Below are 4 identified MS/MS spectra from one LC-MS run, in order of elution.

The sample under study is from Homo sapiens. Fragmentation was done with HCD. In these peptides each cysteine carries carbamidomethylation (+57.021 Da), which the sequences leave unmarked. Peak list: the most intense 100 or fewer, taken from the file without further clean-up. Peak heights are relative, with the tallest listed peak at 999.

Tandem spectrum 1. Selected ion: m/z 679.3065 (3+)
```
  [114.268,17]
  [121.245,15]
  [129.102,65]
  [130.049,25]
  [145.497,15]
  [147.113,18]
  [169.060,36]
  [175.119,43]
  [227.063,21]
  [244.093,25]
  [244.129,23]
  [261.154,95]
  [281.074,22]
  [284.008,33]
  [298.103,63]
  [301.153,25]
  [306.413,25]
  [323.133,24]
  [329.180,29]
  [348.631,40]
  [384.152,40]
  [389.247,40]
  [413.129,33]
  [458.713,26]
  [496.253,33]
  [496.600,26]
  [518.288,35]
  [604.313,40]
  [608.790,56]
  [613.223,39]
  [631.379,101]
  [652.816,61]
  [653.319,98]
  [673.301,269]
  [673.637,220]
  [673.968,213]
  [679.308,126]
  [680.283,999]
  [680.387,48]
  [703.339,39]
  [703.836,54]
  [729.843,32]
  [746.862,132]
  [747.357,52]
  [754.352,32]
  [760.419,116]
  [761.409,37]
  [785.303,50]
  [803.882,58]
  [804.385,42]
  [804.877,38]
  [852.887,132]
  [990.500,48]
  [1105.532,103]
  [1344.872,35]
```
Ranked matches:
- QGEDNSTAQDTEELEKEI [fairly high]
Mass error: +5.5 ppm
Source protein: Protein LYRIC (MTDH, Q86UE4)
Measured neutral mass: 2034.898 Da
Assigned peaks: b2-NH3 (169.060), int. QD (244.093), b3-NH3 (298.103), int. TAQ (301.153), y3 (389.247), b4-NH3 (413.129), y4 (518.288), y10-NH3++ (608.790), b6-H2O (613.223), y5 (631.379), y11++ (652.816), precursor-H2O+++ (673.301), precursor-H2O+++ isotope (673.637), precursor-H2O+++ 2nd isotope (673.968), precursor+++ (679.308), y12++ (703.339), y12++ isotope (703.836), y13++ (746.862), y6 (760.419), b8-H2O (785.303), y14++ (803.882), y14++ isotope (804.385), y15-NH3++ (852.887), y8 (990.500), y9 (1105.532)

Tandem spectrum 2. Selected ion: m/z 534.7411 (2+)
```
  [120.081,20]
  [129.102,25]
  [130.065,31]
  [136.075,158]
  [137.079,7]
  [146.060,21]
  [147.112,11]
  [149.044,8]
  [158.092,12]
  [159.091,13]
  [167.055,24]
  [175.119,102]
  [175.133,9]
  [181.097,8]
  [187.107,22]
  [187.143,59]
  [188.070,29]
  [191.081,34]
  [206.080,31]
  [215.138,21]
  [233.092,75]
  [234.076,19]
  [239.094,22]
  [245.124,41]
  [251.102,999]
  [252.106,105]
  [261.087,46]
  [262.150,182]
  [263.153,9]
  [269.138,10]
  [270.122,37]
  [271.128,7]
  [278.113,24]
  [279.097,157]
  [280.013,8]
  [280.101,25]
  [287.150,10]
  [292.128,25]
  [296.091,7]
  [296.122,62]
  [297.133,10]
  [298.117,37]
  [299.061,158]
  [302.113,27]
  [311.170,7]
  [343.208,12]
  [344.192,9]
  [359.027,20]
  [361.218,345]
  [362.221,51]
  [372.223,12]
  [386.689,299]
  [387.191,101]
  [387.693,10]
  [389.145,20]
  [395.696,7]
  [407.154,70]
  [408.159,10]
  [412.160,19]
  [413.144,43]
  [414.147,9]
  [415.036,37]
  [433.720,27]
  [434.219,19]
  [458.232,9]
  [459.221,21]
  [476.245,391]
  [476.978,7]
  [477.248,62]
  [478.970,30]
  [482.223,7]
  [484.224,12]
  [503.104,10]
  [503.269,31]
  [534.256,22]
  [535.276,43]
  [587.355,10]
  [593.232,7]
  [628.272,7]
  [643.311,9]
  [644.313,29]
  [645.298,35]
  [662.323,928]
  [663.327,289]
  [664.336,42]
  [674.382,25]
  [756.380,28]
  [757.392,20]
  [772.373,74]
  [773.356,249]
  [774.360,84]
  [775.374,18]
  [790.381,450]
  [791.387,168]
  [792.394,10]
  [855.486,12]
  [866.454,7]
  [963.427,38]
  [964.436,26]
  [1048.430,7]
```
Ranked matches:
- DYQWDVSR [high]
Mass error: +0.4 ppm
Source protein: Protein LYRIC (MTDH, Q86UE4)
Measured neutral mass: 1067.468 Da
Assigned peaks: imm Y (136.075), imm Y isotope (137.079), y1-NH3 (158.092), imm W (159.091), y1 (175.119), int. VS (187.107), y2-NH3 (245.124), a2 (251.102), a2 isotope (252.106), b2-H2O (261.087), y2 (262.150), y2 isotope (263.153), b2 (279.097), b2 isotope (280.101), int. YQ (292.128), int. WD (302.113), y3-H2O (343.208), y3-NH3 (344.192), y3 (361.218), y3 isotope (362.221), y6-H2O++ (386.689), y6-H2O++ isotope (387.191), y6-H2O++ 2nd isotope (387.693), b3-H2O (389.145), y6++ (395.696), b3 (407.154), b3 isotope (408.159), y4-H2O (458.232), y4-NH3 (459.221), y4 (476.245), y4 isotope (477.248), b4 (593.232), y5-H2O (644.313), y5-NH3 (645.298), y5 (662.323), y5 isotope (663.327), y5 2nd isotope (664.336), y6-H2O (772.373), y6-NH3 (773.356), y6-NH3 isotope (774.360), y6 (790.381), y6 isotope (791.387), y6 2nd isotope (792.394)

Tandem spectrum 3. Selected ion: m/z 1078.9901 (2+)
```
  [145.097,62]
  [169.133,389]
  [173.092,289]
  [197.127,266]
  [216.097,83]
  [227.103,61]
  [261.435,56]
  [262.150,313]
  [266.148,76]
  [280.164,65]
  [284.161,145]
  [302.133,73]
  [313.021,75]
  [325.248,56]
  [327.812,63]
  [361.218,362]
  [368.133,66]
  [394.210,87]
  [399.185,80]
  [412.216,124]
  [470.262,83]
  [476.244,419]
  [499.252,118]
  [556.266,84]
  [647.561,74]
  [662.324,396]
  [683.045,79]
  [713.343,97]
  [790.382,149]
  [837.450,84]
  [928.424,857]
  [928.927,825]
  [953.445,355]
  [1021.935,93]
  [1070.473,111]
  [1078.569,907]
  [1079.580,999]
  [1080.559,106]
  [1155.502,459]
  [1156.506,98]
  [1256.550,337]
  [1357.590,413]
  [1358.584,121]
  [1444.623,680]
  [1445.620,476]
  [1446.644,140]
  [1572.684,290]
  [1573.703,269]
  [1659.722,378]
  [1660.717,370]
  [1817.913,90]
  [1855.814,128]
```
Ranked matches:
- TAEPVSQSTTSDYQWDVSR [high]
Mass error: -0.1 ppm
Source protein: Protein LYRIC (MTDH, Q86UE4)
Measured neutral mass: 2155.966 Da
Assigned peaks: a2 (145.097), int. PV-CO (169.133), b2 (173.092), int. PV (197.127), int. SQ (216.097), int. EP (227.103), y2 (262.150), int. PVS-H2O (266.148), int. PVS (284.161), b3 (302.133), y3 (361.218), b4 (399.185), int. PVSQ (412.216), y4 (476.244), int. PVSQS (499.252), y5 (662.324), b7 (713.343), y6 (790.382), y16++ (928.424), y16++ isotope (928.927), y7 (953.445), precursor-NH3++ (1070.473), y9 (1155.502), y9 isotope (1156.506), y10 (1256.550), y11 (1357.590), y11 isotope (1358.584), y12 (1444.623), y12 isotope (1445.620), y13 (1572.684), y14 (1659.722), y14 isotope (1660.717)

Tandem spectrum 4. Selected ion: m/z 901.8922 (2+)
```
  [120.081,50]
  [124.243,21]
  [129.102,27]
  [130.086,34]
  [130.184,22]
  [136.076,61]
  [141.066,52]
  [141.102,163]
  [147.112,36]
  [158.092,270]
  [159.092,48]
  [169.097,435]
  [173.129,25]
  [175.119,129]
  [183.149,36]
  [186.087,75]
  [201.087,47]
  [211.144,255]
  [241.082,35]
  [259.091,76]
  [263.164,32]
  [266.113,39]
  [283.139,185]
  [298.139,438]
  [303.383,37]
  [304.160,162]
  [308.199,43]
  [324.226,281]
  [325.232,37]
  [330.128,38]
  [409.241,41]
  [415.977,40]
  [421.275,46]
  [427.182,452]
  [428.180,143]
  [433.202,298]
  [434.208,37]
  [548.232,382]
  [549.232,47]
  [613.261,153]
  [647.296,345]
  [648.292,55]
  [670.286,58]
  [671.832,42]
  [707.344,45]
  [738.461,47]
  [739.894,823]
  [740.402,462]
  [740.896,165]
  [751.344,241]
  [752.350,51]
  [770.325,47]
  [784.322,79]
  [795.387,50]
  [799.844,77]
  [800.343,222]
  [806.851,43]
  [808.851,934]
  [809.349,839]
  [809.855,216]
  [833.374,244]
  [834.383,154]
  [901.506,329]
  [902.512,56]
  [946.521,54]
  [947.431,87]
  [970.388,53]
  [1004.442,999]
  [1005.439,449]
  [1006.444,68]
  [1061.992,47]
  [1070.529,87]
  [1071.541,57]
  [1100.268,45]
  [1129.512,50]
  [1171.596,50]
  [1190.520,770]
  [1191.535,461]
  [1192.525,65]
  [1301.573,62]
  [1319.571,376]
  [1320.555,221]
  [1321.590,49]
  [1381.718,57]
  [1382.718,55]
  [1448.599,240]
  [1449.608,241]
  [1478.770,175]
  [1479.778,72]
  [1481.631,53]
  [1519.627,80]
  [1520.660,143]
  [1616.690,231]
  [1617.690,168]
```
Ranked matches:
- NAPAEEWGNWVDEER as its M+1 isotope [fairly high]
Source protein: Protein LYRIC (MTDH, Q86UE4)
Measured neutral mass: 1801.770 Da (M+1 peak)
Assigned peaks: int. AP-CO (141.102), a2 (158.092), imm W (159.092), int. AP (169.097), y1 (175.119), b2 (186.087), int. AE (201.087), int. EE-H2O (241.082), int. EE (259.091), b3-NH3 (266.113), b3 (283.139), int. PAE (298.139), y2 (304.160), int. AEE (330.128), int. PAEE (427.182), y3 (433.202), y3 isotope (434.208), y4 (548.232), y4 isotope (549.232), int. PAEEW (613.261), y5 (647.296), int. PAEEWG (670.286), y13-H2O++ (799.844), y13-NH3++ (800.343), y13++ (808.851), y13++ isotope (809.349), y13++ 2nd isotope (809.855), y6 (833.374), y6 isotope (834.383), y7 (947.431), y8 (1004.442), y8 isotope (1005.439), y8 2nd isotope (1006.444), y9 (1190.520), y10-H2O (1301.573), y10 (1319.571), y11 (1448.599), y11 isotope (1449.608), y12 (1519.627), y13 (1616.690), y13 isotope (1617.690)